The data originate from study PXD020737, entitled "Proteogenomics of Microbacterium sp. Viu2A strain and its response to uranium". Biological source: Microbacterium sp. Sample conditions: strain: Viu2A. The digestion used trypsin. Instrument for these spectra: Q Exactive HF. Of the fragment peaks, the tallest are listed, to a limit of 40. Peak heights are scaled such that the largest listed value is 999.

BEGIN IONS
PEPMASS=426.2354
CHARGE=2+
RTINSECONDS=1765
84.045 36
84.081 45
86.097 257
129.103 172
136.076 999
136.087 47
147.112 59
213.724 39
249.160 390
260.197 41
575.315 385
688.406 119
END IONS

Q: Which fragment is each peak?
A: 147.11 [y1], 260.20 [y2], 575.32 [y6], 688.41 [y7], 129.10 [y1-18], 249.16 [a2], 84.08 [Imm-K-17], 86.10 [Imm-L/I], 136.08 [Imm-Y]

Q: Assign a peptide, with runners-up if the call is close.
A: YLGNSGLK, near certain

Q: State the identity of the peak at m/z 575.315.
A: m/z: 575.315 | Ion: y6 | Description: the last 6 residues (GNSGLK), charge 1+